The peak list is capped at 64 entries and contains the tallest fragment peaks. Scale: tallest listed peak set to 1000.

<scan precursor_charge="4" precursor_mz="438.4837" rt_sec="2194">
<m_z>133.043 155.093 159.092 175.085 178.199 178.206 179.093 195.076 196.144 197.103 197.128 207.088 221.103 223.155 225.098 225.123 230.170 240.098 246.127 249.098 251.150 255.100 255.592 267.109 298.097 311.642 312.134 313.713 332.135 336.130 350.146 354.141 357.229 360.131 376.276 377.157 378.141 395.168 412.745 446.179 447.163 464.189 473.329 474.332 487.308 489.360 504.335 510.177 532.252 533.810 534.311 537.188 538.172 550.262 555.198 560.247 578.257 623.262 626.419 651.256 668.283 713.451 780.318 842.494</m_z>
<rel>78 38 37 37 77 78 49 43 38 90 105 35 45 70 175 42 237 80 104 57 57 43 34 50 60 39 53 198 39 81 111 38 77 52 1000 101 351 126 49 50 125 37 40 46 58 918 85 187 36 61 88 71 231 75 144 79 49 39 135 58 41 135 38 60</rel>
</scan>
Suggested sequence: QEHC[Carbamidomethyl]IQLESHLK[TMT6plex] (99%)
Precursor mass error: +1.3 ppm; Explained intensity: 70%; Cleavages seen: 8 of 11; Protein match: Early endosome antigen 1 (Eea1, Q8BL66); Residues: 701-712; Organism: Mus musculus; Stretches of unproven order: Q1-H3, Q6-L7
Marked peaks:
376.28  y1
489.36  y2
626.42  y3
313.71  y3^2
713.45  y4
357.23  y4^2
842.49  y5
395.17  b3
555.20  b4
668.28  b5
412.75  y5-H2O^2
533.81  y7-NH3^2
240.10  b2-H2O
377.16  b3-H2O
378.14  b3-NH3
537.19  b4-H2O
538.17  b4-NH3
651.26  b5-NH3
197.10  internal SH-CO
207.09  internal SH-H2O
223.16  internal HL-CO
225.10  internal SH
249.10  internal EH-H2O
251.15  internal HL
267.11  internal EH
298.10  internal HC[Carbamidomethyl]
336.13  internal ESH-H2O
354.14  internal ESH
133.04  imm(C(cam))
230.17  cleaved tag

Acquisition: Species: Mus musculus. The sample: run type: fraction series; material: liver; genotype: Hlcs floxed; time: 24 h fasted; tmt mix: eGFP-injected control and iCre-injected Hlcs liver knockout; fraction: 21. The protease used was trypsin. Data were collected with HCD fragmentation on Orbitrap Fusion Lumos.